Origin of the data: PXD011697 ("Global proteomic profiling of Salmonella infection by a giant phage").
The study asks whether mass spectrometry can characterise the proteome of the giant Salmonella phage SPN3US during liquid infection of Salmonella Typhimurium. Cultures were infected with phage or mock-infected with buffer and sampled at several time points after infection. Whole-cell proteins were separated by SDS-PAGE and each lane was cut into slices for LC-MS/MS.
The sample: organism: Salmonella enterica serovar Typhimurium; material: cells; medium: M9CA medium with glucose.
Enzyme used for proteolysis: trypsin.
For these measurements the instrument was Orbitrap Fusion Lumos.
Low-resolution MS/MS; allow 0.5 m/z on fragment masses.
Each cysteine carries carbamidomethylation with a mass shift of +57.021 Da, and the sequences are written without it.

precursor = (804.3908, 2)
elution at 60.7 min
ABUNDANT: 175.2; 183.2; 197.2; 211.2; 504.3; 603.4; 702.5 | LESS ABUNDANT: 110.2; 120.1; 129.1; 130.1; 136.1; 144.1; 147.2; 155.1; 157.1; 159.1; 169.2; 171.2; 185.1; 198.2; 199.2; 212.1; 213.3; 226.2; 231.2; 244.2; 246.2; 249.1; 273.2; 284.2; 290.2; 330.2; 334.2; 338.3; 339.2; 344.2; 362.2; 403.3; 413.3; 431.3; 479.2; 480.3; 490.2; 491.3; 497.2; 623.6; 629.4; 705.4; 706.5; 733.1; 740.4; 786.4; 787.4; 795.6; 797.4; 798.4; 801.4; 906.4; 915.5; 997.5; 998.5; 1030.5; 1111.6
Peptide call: (+42.01)-LGMSM(+15.99)DNVVVTLDR (confidence 0.85) / another sequence or form (confidence 0.15)
Modifications: acetylation on the N-terminus and oxidation on M5; Molecular formula: C66H114N18O24S2; Precursor mass error: -1.5 ppm; Intensity explained: 34%; Cleavages seen: 12 of 13; Order taken from the database: L1-G2
Assigned peaks: 175.2 -> y1+ | 702.5 -> y6+ | 504.3 -> y4+ | 603.4 -> y5+ | 344.2 -> b3+ | 795.6 -> precursor-H2O++ | 185.1 -> a2+ | 915.5 -> y8+ | 403.3 -> y3+ | 1030.5 -> y9+ | 290.2 -> y2+ | 801.4 -> y7+ | 213.3 -> b2+ | 273.2 -> y2-NH3+ | 431.3 -> b4+ | 906.4 -> b8+ | 413.3 -> b4-H2O+ | 157.1 -> y1-H2O+